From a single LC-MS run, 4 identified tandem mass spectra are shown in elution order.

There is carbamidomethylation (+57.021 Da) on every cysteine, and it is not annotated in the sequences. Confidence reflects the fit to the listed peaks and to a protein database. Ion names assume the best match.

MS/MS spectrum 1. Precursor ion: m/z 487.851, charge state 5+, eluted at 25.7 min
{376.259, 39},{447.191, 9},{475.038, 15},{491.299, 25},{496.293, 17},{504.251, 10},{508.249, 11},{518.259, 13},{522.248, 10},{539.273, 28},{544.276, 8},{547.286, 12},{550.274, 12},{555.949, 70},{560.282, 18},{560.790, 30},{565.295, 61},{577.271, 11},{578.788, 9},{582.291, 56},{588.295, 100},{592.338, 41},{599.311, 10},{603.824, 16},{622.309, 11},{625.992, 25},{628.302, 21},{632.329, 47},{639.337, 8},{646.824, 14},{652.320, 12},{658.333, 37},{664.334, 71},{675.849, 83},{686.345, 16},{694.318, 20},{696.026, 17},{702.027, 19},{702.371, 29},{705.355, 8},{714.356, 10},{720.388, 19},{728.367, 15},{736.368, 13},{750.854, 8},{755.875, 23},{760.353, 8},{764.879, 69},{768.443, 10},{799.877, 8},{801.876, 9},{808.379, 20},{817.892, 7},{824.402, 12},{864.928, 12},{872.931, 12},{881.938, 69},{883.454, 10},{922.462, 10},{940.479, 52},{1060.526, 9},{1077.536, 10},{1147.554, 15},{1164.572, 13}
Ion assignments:
376.259: y3 +TKK
592.338: y5 +TD
720.388: y6 +Q
883.454: y7 +Y
940.479: y8 +G
1077.536: y9 +H
539.273: y9 2+
1164.572: y10 +S
639.337: y11 2+ +L
736.368: y13 2+ +GH
764.879: y14 2+ +G
555.949: y15 3+ +H
881.938: y16 2+ +P
588.295: y16 3+
625.992: y17 3+ +L
664.334: y18 3+ +D
702.027: y19 3+ +L
560.282: b5
518.259: b15 3+
922.462: b17 2+ +YQ
702.371: y6-H2O
1060.526: y9-NH3
1147.554: y10-NH3
755.875: y14-H2O 2+
824.402: y15-H2O 2+
872.931: y16-H2O 2+
447.191: int(M(+15.99)ALD)
599.311: int(PHGGHL)
Ranked matches: {"IM(+15.99)ALDLPHGGHLSHGYQTDTKK": 0.99}

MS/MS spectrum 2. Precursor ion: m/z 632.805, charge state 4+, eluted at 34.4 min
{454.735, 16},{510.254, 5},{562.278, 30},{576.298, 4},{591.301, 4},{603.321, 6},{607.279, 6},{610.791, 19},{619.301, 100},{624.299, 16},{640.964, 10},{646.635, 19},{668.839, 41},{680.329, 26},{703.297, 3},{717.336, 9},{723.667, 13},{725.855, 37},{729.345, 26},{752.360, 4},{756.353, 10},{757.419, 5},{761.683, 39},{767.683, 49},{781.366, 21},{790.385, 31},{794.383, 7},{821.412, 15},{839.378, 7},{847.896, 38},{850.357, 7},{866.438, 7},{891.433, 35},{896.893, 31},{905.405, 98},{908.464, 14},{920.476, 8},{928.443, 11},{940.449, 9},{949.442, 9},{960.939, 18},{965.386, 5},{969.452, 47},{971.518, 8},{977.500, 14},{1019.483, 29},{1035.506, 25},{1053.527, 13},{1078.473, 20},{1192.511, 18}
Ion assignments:
908.464: y6
454.735: y6 2+
562.278: y8 2+ +SQ
619.301: y9 2+ +N
668.839: y10 2+ +V
725.855: y11 2+ +N
790.385: y12 2+ +E
847.896: y13 2+ +D
905.405: y14 2+ +D
969.452: y15 2+ +K
646.635: y15 3+
680.329: y16 3+ +T
729.345: y17 3+ +F
767.683: y18 3+ +D
949.442: b9
1078.473: b10 +E
1192.511: b11 +N
794.383: y5-NH3
891.433: y6-NH3
1019.483: y7-NH3
510.254: y7-NH3 2+
610.791: y9-NH3 2+
717.336: y11-NH3 2+
781.366: y12-H2O 2+
839.378: y13-NH3 2+
896.893: y14-NH3 2+
960.939: y15-NH3 2+
Ranked matches: {"GGLDFTKDDENVNSQPFM(+15.99)RWR": 0.90}
Protein match: Ribulose bisphosphate carboxylase large chain (rbcL, O03042)
Location: 195-215

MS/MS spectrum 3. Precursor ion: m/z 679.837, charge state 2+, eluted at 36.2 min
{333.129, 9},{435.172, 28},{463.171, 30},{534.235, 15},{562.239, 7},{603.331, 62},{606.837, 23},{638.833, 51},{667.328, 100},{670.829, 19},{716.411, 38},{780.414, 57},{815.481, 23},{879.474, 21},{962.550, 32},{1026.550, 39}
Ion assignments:
667.328: y5
780.414: y6 +I
879.474: y7 +V
1026.550: y8 +F
333.129: b3 +QGM(+15.99)
603.331: y5-CH4SO
716.411: y6-CH4SO
815.481: y7-CH4SO
962.550: y8-CH4SO
463.171: b4-NH3
562.239: b5-NH3
670.829: p-H2O 2+
Ranked matches: {"QGM(+15.99)FVIPFM(+15.99)TR": 0.90}
Protein match: Photosystem II CP47 reaction center protein (psbB, P56777)
Location: 58-68

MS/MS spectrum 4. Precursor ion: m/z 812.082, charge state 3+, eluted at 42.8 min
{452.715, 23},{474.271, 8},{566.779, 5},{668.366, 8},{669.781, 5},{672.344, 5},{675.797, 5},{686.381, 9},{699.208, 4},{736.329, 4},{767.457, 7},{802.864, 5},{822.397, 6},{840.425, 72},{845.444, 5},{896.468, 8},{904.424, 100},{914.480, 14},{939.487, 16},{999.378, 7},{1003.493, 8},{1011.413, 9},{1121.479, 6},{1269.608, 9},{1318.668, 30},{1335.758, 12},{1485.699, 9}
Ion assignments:
474.271: y4
736.329: y6 +M(+15.99)D
904.424: y8 +PA
452.715: y8 2+
1003.493: y9 +V
686.381: b7
914.480: b9 +VE
1318.668: b13
840.425: y8-CH4SO
668.366: b7-H2O
896.468: b9-H2O
Ranked matches: {"LGSEVTVVEFAADIVPAM(+15.99)DGEIR": 0.90}

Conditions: This one is from Arabidopsis thaliana. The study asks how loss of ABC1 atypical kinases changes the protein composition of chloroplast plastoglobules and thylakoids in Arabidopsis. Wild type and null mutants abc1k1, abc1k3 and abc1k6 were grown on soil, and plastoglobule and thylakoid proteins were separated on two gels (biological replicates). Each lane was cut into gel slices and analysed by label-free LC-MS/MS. Thylakoids pelleted from leaf homogenate; plastoglobules released by sonication and floated on sucrose, lyophilized; SDS-PAGE, lanes cut into 7 or 9 slices, in-gel trypsin digestion; label-free nano-LC-MS/MS on Q Exactive. Conditions of this sample: strain: Col-0; time: 2.5 weeks growth; medium: soil, 16 hour photoperiod. Digestion of the proteins employed trypsin. Spectra from Q Exactive.